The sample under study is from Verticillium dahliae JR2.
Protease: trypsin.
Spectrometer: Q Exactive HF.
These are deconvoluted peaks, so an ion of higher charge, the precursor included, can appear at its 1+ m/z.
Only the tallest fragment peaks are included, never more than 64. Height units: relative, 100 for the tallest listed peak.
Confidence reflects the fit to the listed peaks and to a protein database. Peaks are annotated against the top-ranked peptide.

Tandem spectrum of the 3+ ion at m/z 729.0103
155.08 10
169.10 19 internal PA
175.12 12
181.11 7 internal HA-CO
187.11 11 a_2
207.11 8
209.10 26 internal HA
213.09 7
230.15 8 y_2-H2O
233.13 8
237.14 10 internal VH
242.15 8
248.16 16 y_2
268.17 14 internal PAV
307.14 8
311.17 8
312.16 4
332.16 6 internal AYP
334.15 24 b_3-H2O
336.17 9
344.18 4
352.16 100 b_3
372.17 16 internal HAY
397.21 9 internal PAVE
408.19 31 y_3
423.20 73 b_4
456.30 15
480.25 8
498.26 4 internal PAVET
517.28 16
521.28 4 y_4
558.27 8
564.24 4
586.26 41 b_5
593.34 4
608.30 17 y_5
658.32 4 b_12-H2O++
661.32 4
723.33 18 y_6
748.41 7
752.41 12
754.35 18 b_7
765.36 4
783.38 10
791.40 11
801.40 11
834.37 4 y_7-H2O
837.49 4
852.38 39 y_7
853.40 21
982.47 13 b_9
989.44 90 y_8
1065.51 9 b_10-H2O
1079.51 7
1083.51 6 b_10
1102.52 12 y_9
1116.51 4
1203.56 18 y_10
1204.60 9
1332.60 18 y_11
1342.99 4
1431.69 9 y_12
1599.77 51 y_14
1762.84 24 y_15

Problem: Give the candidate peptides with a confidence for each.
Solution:
1. DVHAYPAVETIHEDSIC(cam)TK (99%)

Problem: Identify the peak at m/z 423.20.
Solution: The peak at m/z 423.20 is assigned to b_4, which represents the first 4 residues (DVHA), charge 1+.

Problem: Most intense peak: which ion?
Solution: The signal at m/z 352.16 corresponds to b_3, namely the first 3 residues (DVH), charge 1+.